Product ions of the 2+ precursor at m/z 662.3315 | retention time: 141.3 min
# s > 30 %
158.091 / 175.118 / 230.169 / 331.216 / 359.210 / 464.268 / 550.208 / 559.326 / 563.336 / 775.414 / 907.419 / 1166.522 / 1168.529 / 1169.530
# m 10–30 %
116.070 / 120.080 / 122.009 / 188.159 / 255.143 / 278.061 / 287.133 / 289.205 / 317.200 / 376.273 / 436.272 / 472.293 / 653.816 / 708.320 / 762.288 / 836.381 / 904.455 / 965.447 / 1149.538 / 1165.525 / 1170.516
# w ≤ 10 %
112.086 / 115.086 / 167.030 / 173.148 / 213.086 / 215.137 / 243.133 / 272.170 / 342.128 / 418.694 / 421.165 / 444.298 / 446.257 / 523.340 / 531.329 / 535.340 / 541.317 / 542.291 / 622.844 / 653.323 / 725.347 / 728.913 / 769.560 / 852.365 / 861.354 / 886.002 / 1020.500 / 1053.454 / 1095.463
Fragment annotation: 175.118 (y1), 852.365 (y7), 965.447 (y8), 359.210 (b1), 472.293 (b2), 559.326 (b3), 708.320 (b4), 836.381 (b5), 907.419 (b6), 1020.500 (b7), 1149.538 (b8), 158.091 (y1-NH3), 287.133 (y2-NH3), 541.317 (b3-H2O), 331.216 (a1), 444.298 (a2), 531.329 (a3), 653.323 (prec-H2O 2+), 653.816 (prec-NH3 2+), 112.086 (R-NH3 immonium), 230.169 (intact tag)
First choice: (+229.16)-ELSC(+45.99)QALER
Assignment confidence: high, 99%
Matched intensity: 43% | Bonds covered: 8 of 8 | Species: Rattus norvegicus | Precursor neutral mass: 1322.648 Da
Likely also present: (+229.16)-SFVPDEC(+45.99)PR/2 at m/z 662.81, with 272.170 (y2), 421.165 (y3), 464.268 (b2), 550.208 (y4), 563.336 (b3), 762.288 (y6), 775.414 (b5), 861.354 (y7), 904.455 (b6), 1053.454 (b7)

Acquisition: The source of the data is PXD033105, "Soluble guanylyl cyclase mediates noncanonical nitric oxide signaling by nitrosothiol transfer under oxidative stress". The study's record names Mus musculus and Rattus norvegicus. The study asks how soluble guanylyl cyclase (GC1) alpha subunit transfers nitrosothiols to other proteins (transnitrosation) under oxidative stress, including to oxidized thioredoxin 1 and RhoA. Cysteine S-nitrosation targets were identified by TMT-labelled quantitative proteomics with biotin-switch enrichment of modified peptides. Proteins digested with trypsin, TMT 10-plex labelled, pooled, high-pH RP fractionated; biotinylated (formerly S-nitrosated) peptides enriched by avidin affinity; nano-LC C18 on Orbitrap, data-dependent CID MS/MS. Digestion of the proteins employed trypsin. MS used: Q Exactive HF.